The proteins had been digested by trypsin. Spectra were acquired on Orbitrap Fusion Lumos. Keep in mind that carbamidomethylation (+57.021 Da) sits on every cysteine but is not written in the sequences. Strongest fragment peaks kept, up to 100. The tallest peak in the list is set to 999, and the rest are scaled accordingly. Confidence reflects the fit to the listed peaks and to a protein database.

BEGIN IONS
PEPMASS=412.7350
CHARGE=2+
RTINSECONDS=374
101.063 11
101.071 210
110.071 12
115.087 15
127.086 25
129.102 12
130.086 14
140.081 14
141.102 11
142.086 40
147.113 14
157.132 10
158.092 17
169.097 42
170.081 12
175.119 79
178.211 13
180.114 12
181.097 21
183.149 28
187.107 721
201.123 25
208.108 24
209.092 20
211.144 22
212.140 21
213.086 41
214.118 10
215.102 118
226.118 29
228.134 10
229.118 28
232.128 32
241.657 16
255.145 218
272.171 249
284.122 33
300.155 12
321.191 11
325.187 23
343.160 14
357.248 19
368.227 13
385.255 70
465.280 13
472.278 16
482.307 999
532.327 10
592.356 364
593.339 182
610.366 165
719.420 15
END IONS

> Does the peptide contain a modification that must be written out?
The answer is no.

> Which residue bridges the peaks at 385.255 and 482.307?
The two peaks differ by 97.052; this matches proline (P), residue mass 97.053.

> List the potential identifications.
DVQPLPR
How sure: 98%

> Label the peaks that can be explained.
101.071 imm Q, 158.092 y1-NH3, 175.119 y1, 183.149 PL-CO internal, 187.107 a2, 211.144 PL internal, 215.102 b2, 226.118 QP internal, 228.134 VQ internal, 241.657 y4^2+, 255.145 y2-NH3, 272.171 y2, 325.187 VQP internal, 343.160 b3, 368.227 y3-NH3, 385.255 y3, 465.280 y4-NH3, 482.307 y4, 593.339 y5-NH3, 610.366 y5

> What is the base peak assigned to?
m/z 482.307 = y4; the last 4 residues (PLPR), charge 1+.

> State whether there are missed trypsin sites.
Count: 0.

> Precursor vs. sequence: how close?
Computed m/z 412.7349, giving +0.3 ppm error.